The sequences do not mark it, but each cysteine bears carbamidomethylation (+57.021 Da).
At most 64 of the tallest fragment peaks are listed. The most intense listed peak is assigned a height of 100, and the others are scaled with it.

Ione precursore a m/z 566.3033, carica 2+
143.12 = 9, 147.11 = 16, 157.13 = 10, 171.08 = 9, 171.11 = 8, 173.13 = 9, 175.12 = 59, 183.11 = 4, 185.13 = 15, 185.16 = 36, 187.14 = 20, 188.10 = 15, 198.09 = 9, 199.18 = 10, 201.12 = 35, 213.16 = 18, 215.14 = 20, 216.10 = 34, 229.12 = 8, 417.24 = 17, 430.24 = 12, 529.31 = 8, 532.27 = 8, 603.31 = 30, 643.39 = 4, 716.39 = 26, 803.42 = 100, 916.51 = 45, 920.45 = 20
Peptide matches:
- NTLSLADLER	99%
Mass error: -1.0 ppm
Backbone bonds with an ion: 7 of 9
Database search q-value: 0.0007
Precursor neutral mass: 1130.592 Da
Marked peaks: 157.13 -> int. LA-CO | 173.13 -> int. LS-CO | 175.12 -> y1 | 183.11 -> int. LS-H2O | 185.13 -> int. LA | 187.14 -> int. TL-CO | 188.10 -> a2 | 198.09 -> b2-H2O | 201.12 -> int. LS | 215.14 -> int. TL | 216.10 -> b2 | 229.12 -> int. DL | 417.24 -> y3 | 532.27 -> y4 | 603.31 -> y5 | 716.39 -> y6 | 803.42 -> y7 | 916.51 -> y8

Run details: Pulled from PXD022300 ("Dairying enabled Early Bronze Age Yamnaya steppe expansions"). Sample details: organism: Homo sapiens; material: dental calculus (ancient). Proteolysis: trypsin. The instrument used was Q Exactive HF.